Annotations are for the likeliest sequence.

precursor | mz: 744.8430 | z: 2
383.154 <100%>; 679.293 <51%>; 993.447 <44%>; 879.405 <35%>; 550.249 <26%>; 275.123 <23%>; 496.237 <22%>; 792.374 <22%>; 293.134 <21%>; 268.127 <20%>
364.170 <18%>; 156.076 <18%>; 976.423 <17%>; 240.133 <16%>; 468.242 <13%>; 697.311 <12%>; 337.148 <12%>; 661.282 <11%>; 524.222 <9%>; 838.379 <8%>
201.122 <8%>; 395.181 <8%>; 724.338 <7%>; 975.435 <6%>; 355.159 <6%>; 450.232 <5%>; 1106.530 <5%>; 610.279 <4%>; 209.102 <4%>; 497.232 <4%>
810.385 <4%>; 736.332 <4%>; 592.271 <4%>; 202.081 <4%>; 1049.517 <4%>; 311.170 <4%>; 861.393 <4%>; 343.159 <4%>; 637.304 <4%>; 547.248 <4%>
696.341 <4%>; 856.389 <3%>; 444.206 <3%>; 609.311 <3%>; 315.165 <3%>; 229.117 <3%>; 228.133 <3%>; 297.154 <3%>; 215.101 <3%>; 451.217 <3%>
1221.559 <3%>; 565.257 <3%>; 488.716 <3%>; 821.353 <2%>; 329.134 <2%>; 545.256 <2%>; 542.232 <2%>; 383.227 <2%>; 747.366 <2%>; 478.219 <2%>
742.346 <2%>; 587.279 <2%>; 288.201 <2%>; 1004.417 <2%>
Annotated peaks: 156.076 = y1; 293.134 = y2; 364.170 = y3; 550.249 = y4; 679.293 = y5; 792.374 = y6; 879.405 = y7; 993.447 = y8; 497.232 = y8(2+); 1106.530 = y9; 1221.559 = y10; 268.127 = b3; 383.154 = b4; 496.237 = b5; 610.279 = b6; 697.311 = b7; 275.123 = y2-H2O; 661.282 = y5-H2O; 861.393 = y7-H2O; 975.435 = y8-H2O; 976.423 = y8-NH3; 488.716 = y8-NH3(2+); 545.256 = y9-NH3(2+); 592.271 = b6-H2O; 240.133 = a3; 355.159 = a4; 468.242 = a5; 736.332 = parent-NH3(2+); 201.122 = internal-SI; 202.081 = internal-NS; 209.102 = internal-AH; 215.101 = internal-VD; 228.133 = internal-LN; 229.117 = internal-DL; 297.154 = internal-LNS-H2O; 315.165 = internal-LNS; 343.159 = internal-DLN; 395.181 = internal-WAH; 444.206 = internal-NSIE; 524.222 = internal-EWAH
Ranking:
* (pyro)-QGVDLNSIEWAHH | firm, 99%
Theoretical neutral mass: 1487.6793 Da
Backbone bonds with an ion: 10 of 12
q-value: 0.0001
Measured neutral mass: 1487.671 Da
Order not shown by the fragments: Q1-V3

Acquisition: The digest was prepared with trypsin. Instrument: Orbitrap Fusion Lumos; fragmentation: HCD.